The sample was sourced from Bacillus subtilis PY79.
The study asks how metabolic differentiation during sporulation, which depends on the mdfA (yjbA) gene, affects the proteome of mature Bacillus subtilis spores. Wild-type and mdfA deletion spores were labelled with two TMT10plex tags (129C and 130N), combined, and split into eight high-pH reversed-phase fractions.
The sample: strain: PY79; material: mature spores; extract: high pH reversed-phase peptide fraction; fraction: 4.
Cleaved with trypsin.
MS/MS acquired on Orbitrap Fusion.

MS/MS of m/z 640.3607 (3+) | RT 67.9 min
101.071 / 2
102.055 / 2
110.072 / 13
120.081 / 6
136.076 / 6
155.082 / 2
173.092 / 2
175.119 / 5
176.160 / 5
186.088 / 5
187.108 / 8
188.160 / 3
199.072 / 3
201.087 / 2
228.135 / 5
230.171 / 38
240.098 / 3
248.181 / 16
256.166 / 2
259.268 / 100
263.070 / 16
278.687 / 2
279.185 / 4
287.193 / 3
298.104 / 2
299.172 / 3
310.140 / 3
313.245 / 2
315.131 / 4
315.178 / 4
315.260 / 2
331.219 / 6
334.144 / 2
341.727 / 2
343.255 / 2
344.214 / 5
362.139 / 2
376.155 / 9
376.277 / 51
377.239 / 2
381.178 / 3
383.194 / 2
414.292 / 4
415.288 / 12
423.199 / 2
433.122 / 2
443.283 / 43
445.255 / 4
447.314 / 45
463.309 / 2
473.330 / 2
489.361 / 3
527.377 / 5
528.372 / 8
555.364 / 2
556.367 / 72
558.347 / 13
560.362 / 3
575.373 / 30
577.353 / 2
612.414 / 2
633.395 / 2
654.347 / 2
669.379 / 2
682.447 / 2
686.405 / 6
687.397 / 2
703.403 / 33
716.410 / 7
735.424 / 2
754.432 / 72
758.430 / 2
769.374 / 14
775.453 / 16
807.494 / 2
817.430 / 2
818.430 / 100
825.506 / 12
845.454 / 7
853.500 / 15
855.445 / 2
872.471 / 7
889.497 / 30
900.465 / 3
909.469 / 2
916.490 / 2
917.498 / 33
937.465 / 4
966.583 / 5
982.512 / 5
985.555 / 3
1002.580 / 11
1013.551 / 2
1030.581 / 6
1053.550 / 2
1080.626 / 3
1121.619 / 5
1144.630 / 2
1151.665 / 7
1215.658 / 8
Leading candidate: [TMT6plex]-GGVIM[Oxidation]DVINAEQAK[TMT6plex] [confident, 99%]
Molecular formula: C77[13C]8H145N19[15N]2O26S; Calculated mass: 1918.0599 Da; Precursor error: +0.2 ppm; Bonds covered: 13 of 13; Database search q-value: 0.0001
Peak assignments: [(101.071, "Q immonium"), (102.055, "E immonium"), (173.092, "AE-CO internal"), (186.088, "NA internal"), (201.087, "AE internal"), (228.135, "IN internal"), (230.171, "intact tag"), (263.070, "M[Oxidation]D internal"), (287.193, "b1"), (299.172, "INA internal"), (315.131, "NAE internal"), (344.214, "b2"), (362.139, "M[Oxidation]DV internal"), (376.155, "IM[Oxidation]D internal"), (376.277, "y1"), (415.288, "a3"), (443.283, "b3"), (445.255, "y6++"), (447.314, "y2"), (528.372, "a4"), (556.367, "b4"), (558.347, "y3-NH3"), (575.373, "y3"), (686.405, "y4-H2O"), (703.403, "b5"), (754.432, "b6-CH4SO"), (758.430, "y5-NH3"), (775.453, "y5"), (818.430, "b6"), (853.500, "b7-CH4SO"), (872.471, "y6-NH3"), (889.497, "y6"), (917.498, "b7"), (966.583, "b8-CH4SO"), (985.555, "y7-NH3"), (1002.580, "y7"), (1030.581, "b8"), (1080.626, "b9-CH4SO"), (1144.630, "b9"), (1151.665, "b10-CH4SO"), (1215.658, "b10")]
Likely also present: [TMT6plex]-FYNDPAHEWILER [z=3] - y1 175.119, b3 654.347, y5 716.410, b4 769.374, y6 845.454, b6 937.465, y7 982.512, y8 1053.550